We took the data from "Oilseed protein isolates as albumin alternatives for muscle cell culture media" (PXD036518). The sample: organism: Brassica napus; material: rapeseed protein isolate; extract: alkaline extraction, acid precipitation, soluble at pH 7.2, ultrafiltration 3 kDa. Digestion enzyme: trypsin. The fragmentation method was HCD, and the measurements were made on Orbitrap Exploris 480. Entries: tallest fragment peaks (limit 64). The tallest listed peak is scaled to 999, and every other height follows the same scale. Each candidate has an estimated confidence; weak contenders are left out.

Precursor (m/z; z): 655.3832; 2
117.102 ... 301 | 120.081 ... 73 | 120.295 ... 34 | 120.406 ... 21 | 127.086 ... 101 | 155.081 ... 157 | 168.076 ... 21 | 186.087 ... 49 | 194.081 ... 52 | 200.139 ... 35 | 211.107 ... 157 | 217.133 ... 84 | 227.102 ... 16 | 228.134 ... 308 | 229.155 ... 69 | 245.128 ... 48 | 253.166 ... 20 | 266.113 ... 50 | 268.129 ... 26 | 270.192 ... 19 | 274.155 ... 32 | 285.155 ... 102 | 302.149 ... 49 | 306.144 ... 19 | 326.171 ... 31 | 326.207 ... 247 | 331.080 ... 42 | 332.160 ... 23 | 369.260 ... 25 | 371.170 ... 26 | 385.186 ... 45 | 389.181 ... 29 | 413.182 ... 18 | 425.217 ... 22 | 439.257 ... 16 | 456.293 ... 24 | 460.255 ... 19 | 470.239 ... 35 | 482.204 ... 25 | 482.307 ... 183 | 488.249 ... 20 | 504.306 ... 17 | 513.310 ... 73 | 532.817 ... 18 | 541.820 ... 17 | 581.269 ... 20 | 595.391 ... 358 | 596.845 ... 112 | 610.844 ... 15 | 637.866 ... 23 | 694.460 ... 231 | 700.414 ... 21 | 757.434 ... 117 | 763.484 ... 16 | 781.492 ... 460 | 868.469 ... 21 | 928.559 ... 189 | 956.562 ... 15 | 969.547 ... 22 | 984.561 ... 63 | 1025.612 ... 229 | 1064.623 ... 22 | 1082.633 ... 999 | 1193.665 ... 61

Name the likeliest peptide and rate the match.
* VQGPFSVIRPPL (high, 99%)

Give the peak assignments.
Imm-F 120.081 | internal GP-CO 127.086 | internal GP 155.081 | internal QG 186.087 | a2+ 200.139 | b2-NH3+ 211.107 | internal PF-CO 217.133 | b2+ 228.134 | y2+ 229.155 | internal PF 245.128 | b3-NH3+ 268.129 | internal IR 270.192 | b3+ 285.155 | internal GPF 302.149 | y3+ 326.207 | internal PFS 332.160 | internal VIR 369.260 | internal GPFS 389.181 | internal SVIR 456.293 | y4+ 482.307 | y9-H2O++ 504.306 | y9++ 513.310 | y10-H2O++ 532.817 | y10++ 541.820 | y5+ 595.391 | y11-H2O++ 596.845 | y6+ 694.460 | internal PFSVIR 700.414 | y7-H2O+ 763.484 | y7+ 781.492 | y8+ 928.559 | a9+ 956.562 | b9+ 984.561 | y9+ 1025.612 | y10-H2O+ 1064.623 | y10+ 1082.633 | y11-NH3+ 1193.665

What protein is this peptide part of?
Cruciferin BnC1 (BnC1, P33523, Brassica napus), residues 278 to 289 (other genes whose proteins hold it: 8).